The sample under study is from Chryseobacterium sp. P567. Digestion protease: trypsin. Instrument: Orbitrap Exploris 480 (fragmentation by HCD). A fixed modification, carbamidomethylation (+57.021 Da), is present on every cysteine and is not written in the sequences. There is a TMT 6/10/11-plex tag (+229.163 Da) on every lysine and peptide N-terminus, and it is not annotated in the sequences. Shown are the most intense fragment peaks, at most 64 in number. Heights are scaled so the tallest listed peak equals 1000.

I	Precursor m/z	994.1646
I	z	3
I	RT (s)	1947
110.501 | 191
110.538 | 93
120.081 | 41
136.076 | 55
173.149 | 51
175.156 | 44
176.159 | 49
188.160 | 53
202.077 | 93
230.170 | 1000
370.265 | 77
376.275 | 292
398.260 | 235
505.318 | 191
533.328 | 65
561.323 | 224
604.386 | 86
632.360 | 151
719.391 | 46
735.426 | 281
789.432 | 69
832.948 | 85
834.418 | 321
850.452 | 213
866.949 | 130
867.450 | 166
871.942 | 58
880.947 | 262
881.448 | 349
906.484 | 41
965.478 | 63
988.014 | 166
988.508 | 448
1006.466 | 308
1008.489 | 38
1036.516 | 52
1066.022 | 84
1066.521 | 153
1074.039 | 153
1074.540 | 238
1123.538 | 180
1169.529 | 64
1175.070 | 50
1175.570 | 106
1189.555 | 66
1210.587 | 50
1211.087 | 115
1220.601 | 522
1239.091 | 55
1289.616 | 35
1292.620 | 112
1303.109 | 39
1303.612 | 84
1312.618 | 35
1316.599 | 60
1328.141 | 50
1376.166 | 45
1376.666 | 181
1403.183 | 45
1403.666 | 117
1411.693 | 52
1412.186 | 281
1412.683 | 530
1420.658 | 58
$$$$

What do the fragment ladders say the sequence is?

The precursor, m/z 994.1646 with charge state 3+, has neutral mass 2979.472 Da.

y ions read from the C-terminal end; the starting point is water plus a proton (19.018):
y1 376.275: +357.257 = K(+229.16)
y2 505.318: +129.043 = E
y3 604.386: +99.068 = V
y4 735.426: +131.040 = M
y5 850.452: +115.026 = D
y6 965.478: +115.026 = D
y7 1036.516: +71.038 = A
y8 1123.538: +87.022 = S
y9 1220.601: +97.063 = P
Mass difference, last y ion to MH+: 1759.88 = a stretch of undetermined residues

b ladder, starting at 1.007 for a proton, read from the N-terminus:
b2 398.260: +397.253 = a gap that could be A + P, after taking off the terminal +229.16
b3 561.323: +163.063 = Y
b4 632.360: +71.037 = A
b5 719.391: +87.031 = S
b6 834.418: +115.027 = D
b8 1006.466: +172.048 = a gap that could be D + G
b9 1169.529: +163.063 = Y
b10 1316.599: +147.070 = F

b 1316.599 plus y 1220.601 differs from the neutral mass plus two protons by 444.29 = a gap that could be K(+229.16) + S

From these steps alone: {397.253}YASD{172.048}YF{444.29}PSADDMVEK.

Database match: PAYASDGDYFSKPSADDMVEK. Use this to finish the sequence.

- (tmt)-PA: calculated 397.253, observed 397.253
- GD: calculated 172.048, observed 172.048
- SK(tmt): calculated 444.290, observed 444.29
The peptide's calculated mass is 2979.478 Da.

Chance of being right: 99%
Explained peaks:
mz,ion
376.275,y1
505.318,y2
604.386,y3
735.426,y4
850.452,y5
965.478,y6
1036.516,y7
1123.538,y8
1220.601,y9
789.432,y10^2
832.948,y11^2
906.484,y12^2
988.014,y13^2
1074.039,y15^2
1175.070,y17^2
1210.587,y18^2
398.260,b2
561.323,b3
632.360,b4
719.391,b5
834.418,b6
1006.466,b8
1169.529,b9
1316.599,b10
880.947,b12^2
1066.022,b16^2
1303.109,b20^2
871.942,b12-H2O^2
370.265,a2
533.328,a3
120.081,immonium F
136.076,immonium Y
230.170,intact tag
881.448,b12^2 isotope
1066.521,b16^2 isotope
1074.540,y15^2 isotope
1175.570,y17^2 isotope
1211.087,y18^2 isotope
1303.612,b20^2 isotope